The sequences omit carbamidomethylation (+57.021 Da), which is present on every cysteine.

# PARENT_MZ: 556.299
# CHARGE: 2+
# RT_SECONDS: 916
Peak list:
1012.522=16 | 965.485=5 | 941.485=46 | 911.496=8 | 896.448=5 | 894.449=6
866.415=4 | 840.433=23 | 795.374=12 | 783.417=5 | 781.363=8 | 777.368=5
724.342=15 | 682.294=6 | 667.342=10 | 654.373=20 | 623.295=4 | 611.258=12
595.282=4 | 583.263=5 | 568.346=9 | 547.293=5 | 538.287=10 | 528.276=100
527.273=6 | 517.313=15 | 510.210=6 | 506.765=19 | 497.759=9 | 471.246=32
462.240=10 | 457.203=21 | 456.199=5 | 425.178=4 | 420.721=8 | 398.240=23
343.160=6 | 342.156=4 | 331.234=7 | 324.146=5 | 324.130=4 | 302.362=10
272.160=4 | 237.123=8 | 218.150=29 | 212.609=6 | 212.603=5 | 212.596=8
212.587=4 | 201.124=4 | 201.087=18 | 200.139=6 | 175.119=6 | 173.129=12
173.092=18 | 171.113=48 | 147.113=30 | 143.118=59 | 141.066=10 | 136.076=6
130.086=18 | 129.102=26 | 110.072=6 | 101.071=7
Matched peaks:
* 147.113 = y1 +K
* 218.150 = y2 +A
* 331.234 = y3 +I
* 517.313 = y4 +W
* 654.373 = y5 +H
* 783.417 = y6 +E
* 840.433 = y7 +G
* 420.721 = y7++
* 941.485 = y8 +T
* 471.246 = y8++
* 1012.522 = y9 +A
* 506.765 = y9++
* 171.113 = b2 +VA
* 272.160 = b3 +T
* 595.282 = b6 +GEH
* 781.363 = b7 +W
* 894.449 = b8 +I
* 965.485 = b9 +A
* 129.102 = y1-H2O
* 130.086 = y1-NH3
* 200.139 = y2-H2O
* 201.124 = y2-NH3
* 462.240 = y8-H2O++
* 497.759 = y9-H2O++
* 143.118 = a2
* 547.293 = precursor-H2O++
* 173.092 = int(AT)
* 324.130 = int(GEH)
* 324.146 = int(HW)
* 425.178 = int(TGEH)
* 510.210 = int(GEHW)
* 110.072 = immonium H
Leading candidate: VATGEHWIAK
How sure: 99%
Modifications: none
Chemical formula: C51H78N14O14
Monoisotopic mass: 1110.5822 Da
Explained intensity: 58%
Cleavages seen: 9 of 9
Precursor neutral mass: 1110.583 Da

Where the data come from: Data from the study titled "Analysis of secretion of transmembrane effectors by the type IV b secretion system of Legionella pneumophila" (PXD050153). Sampled organism(s): Legionella pneumophila. Protease used: trypsin. The peptide ions were fragmented by HCD; the mass spectrometer was Q Exactive.